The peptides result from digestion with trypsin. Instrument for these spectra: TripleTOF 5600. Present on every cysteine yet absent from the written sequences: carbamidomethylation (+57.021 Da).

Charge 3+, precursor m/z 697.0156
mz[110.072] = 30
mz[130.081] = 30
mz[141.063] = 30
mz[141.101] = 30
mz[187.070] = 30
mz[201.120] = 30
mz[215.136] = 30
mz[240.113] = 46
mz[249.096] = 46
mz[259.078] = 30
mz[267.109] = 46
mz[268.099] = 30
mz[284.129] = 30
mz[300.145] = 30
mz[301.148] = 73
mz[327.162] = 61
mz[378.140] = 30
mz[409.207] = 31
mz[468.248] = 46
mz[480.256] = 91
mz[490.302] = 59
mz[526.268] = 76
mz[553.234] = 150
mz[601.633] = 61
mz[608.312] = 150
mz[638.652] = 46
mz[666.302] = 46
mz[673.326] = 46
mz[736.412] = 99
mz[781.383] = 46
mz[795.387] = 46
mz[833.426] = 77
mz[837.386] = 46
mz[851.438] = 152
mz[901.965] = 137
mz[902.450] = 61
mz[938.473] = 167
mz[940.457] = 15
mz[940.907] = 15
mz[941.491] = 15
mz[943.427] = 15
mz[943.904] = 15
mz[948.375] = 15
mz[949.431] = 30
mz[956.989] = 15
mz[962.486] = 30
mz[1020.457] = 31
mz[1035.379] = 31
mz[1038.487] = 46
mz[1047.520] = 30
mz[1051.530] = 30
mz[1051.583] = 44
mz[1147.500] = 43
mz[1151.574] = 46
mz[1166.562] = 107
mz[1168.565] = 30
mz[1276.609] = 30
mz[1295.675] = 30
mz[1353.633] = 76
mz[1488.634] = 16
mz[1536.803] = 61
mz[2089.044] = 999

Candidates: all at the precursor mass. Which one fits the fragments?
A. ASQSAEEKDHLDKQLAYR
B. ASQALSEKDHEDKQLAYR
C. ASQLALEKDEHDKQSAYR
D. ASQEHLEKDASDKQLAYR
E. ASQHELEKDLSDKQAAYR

ASQHELEKDLSDKQAAYR, option E. Matches among the b and y ions: 1 for A, 1 for B, 1 for C, 5 for D and 12 for E.

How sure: 99%
Assignments: imm. H = 110.072, y4 = 480.256, b5 = 553.234, y5 = 608.312, y6 = 736.412, y14^2 = 833.426, y7 = 851.438, y15^2 = 901.965, y8 = 938.473, y16-H2O^2 = 956.989, b9 = 1038.487, b10 = 1151.574, b12 = 1353.633, y13 = 1536.803, precursor = 2089.044